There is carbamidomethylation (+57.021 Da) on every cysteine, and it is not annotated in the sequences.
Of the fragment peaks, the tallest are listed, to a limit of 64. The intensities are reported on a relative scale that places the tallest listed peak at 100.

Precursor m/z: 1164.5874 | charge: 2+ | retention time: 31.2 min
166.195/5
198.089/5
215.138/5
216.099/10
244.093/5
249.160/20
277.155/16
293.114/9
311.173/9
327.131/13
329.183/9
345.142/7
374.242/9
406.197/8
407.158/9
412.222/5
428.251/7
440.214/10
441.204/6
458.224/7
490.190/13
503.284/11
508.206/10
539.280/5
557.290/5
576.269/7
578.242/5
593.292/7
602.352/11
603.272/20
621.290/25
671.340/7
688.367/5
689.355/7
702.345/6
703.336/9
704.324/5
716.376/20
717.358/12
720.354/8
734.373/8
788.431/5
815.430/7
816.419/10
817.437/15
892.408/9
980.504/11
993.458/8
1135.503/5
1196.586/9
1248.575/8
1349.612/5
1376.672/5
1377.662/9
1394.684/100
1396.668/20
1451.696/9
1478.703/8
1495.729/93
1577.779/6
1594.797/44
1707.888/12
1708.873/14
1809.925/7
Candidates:
  IYENTLVTPTSEYTNVENIK (confidence 99%)
PTMs: none; Elemental formula: C103H162N24O37; Mass error: +3.0 ppm; Matched intensity: 71%; Backbone bonds with an ion: 12 of 19; Observed mass: 2327.160 Da; Residues the ladder does not order: I1-Y2, N4-T5, P9-T10, S11-E12, T14-N15, N18-K20
Fragment assignments: 374.242 is y3, 503.284 is y4, 602.352 is y5, 817.437 is y7, 980.504 is y8, 1196.586 is y10, 1394.684 is y12, 1495.729 is y13, 1594.797 is y14, 1707.888 is y15, 277.155 is b2, 406.197 is b3, 621.290 is b5, 734.373 is b6, 1376.672 is y12-H2O, 1377.662 is y12-NH3, 1478.703 is y13-NH3, 1577.779 is y14-NH3, 603.272 is b5-H2O, 815.430 is b7-H2O, 816.419 is b7-NH3, 249.160 is a2, 593.292 is a5, 198.089 is NT-H2O internal, 215.138 is TL internal, 216.099 is NT internal, 244.093 is EN internal, 293.114 is YE internal, 311.173 is NTL-H2O internal, 327.131 is ENT-H2O internal, 329.183 is NTL internal, 345.142 is ENT internal, 407.158 is YEN internal, 428.251 is NTLV internal, 458.224 is ENTL internal, 508.206 is YENT internal

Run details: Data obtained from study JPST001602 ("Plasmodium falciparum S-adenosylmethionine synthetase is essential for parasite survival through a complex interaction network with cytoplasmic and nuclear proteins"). Recorded for this sample: organism: Plasmodium falciparum; strain: NF54; extract: streptavidin pull-down of biotinylated proteins; method: nanoLC-MS/MS Orbitrap Exploris 480 DDA positive mode. Protease used: trypsin. Ion dissociation was performed by HCD.